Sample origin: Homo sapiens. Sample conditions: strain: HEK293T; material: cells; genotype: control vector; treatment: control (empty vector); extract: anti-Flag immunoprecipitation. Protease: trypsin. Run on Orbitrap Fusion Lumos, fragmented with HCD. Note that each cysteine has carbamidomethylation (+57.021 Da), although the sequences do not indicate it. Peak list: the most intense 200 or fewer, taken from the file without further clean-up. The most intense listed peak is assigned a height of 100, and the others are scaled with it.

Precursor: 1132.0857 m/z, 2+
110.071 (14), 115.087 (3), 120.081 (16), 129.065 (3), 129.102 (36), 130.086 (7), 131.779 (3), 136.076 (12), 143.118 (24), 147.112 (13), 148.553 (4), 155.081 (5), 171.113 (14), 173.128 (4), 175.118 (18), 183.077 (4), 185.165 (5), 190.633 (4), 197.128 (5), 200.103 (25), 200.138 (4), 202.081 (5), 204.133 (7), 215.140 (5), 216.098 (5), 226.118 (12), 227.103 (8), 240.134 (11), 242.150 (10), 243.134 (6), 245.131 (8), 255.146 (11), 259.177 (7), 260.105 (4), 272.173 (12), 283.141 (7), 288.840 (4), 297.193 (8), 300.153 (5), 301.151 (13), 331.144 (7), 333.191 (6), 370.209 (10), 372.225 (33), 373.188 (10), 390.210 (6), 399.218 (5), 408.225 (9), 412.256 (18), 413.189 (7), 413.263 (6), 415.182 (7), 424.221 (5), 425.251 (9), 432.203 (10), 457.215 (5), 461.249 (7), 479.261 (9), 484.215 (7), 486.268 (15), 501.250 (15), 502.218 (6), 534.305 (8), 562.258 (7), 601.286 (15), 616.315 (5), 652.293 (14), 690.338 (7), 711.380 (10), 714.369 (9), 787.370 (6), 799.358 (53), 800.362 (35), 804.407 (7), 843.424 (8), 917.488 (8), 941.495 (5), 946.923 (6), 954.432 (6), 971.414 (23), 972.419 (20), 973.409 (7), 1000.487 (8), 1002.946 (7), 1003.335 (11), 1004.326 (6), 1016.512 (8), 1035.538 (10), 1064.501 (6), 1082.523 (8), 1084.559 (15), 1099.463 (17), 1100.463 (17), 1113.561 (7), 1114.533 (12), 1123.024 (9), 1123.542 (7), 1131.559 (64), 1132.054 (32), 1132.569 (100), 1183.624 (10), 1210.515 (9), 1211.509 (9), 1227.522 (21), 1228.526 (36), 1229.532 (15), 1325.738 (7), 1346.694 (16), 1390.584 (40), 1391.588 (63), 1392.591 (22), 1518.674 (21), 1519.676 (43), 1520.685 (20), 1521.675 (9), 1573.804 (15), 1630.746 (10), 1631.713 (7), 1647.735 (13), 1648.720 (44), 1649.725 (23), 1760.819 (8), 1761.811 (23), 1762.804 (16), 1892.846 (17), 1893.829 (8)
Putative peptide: NSVNFKNIYVLQELDNPGAK
ID confidence: 0.99
Calculated monoisotopic mass: 2262.1644 Da; Precursor mass error: -3.4 ppm; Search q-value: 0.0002; Source protein: X-ray repair cross-complementing protein 6 (XRCC6, P12956); Protein's organism: Homo sapiens; Observed mass: 2262.157 Da; Residues the ladder does not order: N1-S2, N4-F5, L11-Q12, P17-A19
Fragment matches: 147.11 (y1); 372.23 (y4); 486.27 (y5); 601.29 (y6); 714.37 (y7); 843.42 (y8); 1084.56 (y10); 1183.62 (y11); 1346.69 (y12); 1573.80 (y14); 202.08 (b2); 301.15 (b3); 562.26 (b5); 804.41 (b7); 917.49 (b8); 129.10 (y1-H2O); 130.09 (y1-NH3); 200.14 (y2-H2O); 954.43 (y9-NH3); 283.14 (b3-H2O); 787.37 (b7-NH3); 120.08 (F immonium); 136.08 (Y immonium)